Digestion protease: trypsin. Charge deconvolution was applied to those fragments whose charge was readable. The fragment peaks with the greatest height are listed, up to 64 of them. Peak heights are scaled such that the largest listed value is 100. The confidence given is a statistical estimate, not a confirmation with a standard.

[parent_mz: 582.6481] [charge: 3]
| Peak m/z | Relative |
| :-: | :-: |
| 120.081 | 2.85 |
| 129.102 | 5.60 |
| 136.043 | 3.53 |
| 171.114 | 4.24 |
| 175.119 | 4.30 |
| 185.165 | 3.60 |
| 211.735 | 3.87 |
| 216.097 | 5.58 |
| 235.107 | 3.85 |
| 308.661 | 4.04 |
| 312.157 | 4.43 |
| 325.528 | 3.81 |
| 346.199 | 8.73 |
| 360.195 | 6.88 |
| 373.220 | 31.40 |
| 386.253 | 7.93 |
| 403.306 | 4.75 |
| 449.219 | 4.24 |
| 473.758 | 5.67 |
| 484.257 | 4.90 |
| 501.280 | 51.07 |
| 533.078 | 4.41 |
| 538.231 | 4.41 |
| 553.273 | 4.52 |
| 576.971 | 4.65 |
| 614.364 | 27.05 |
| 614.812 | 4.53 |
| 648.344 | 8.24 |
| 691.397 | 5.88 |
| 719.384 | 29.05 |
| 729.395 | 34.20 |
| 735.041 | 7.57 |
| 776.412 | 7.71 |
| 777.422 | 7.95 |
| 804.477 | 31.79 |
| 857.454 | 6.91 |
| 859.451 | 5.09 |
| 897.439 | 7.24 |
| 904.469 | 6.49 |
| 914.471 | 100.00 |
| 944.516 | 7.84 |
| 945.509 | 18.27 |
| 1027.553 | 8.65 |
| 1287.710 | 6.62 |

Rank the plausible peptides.
RTKN(+0.98)FAIGQDIQPTR (prob. 0.95)

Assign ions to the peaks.
120.081: imm. F
171.114: int(IG)
175.119: y1+
360.195: b6++
373.220: y3+
386.253: b3+
484.257: b4-NH3+
501.280: b4+
576.971: prec-NH3+++
614.364: y5+
648.344: b5+
719.384: b6+
729.395: y6+
857.454: y7+
897.439: y8-NH3+
914.471: y8+
1027.553: y9+

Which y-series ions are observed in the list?
y1, y3, y5, y6, y7, y8 and y9.

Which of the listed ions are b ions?
b3, b4, b5 and b6.

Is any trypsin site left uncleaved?
2: after R1 and K3.